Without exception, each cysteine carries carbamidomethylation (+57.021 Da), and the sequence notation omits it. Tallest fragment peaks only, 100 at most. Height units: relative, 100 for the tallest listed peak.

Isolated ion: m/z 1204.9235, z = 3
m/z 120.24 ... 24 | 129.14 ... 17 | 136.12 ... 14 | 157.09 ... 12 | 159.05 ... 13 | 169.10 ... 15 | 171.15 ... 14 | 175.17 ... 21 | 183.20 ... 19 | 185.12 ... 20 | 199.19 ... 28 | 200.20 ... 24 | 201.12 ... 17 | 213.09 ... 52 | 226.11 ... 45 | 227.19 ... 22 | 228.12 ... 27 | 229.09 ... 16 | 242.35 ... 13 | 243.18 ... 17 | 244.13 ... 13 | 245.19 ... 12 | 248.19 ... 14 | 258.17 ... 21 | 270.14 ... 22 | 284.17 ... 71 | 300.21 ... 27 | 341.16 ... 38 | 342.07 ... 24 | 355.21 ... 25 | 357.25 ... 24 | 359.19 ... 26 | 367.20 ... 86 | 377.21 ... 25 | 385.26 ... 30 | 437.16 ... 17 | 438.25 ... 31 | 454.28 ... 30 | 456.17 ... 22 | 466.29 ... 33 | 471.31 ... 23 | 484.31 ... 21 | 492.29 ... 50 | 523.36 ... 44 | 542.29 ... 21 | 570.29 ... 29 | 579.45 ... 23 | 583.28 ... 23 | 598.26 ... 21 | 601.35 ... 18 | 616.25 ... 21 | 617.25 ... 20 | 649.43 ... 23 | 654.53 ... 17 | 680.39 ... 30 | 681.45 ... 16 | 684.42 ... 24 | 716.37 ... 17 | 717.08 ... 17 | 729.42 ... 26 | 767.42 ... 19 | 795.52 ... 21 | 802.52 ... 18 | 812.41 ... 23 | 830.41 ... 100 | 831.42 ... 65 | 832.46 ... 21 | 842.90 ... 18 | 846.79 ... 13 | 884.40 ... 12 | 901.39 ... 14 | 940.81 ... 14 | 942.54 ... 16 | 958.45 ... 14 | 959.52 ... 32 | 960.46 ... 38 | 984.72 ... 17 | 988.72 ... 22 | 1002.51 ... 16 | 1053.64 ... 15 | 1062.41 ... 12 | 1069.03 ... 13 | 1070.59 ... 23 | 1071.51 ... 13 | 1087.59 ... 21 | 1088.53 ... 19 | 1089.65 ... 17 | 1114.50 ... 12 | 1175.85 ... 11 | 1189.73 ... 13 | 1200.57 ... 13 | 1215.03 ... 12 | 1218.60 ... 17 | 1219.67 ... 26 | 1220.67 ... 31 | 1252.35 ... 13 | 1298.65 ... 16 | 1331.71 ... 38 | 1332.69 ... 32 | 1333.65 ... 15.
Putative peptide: IMAGLDQPNNGDAFLAPDATVGILMQEPQLDETK
Certainty: probable
Modifications: none; Monoisotopic mass: 3611.7487 Da; Share of listed intensity explained: 30%; Species: Mycolicibacterium smegmatis; Stretches of unproven order: I1-D6, P8-I23, Q29-L30, T33-K34
Peak identities: 830.41 -> y7; 367.20 -> y6 2+; 831.42 -> y7 isotope; 492.29 -> y4; 1331.71 -> y11; 1332.69 -> y11 isotope; 959.52 -> y8; 359.19 -> y3-H2O; 729.42 -> b7; 377.21 -> y3; 355.21 -> b4-H2O; 120.24 -> immonium F; 583.28 -> b6-H2O; 1070.59 -> y9-NH3; 1087.59 -> y9; 1088.53 -> y9 isotope; 601.35 -> b6; 716.37 -> y6-NH3; 1218.60 -> y10; 129.14 -> y1-H2O; 248.19 -> y2; 1071.51 -> y9-NH3 isotope; 1200.57 -> y10-H2O

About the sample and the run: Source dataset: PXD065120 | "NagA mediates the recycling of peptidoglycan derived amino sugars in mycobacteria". Source organism: Mycolicibacterium smegmatis. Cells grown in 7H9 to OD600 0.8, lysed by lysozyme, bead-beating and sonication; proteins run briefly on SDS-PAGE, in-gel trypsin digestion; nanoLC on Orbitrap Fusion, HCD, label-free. Recorded for this sample: material: whole cells; medium: Middlebrook 7H9; time: mid-exponential phase (OD600 0.8); genotype: wild type. Enzymatic digestion was performed using trypsin. Which instrument? Orbitrap Fusion. Fragments were measured at unit resolution, so match them within 0.5 m/z.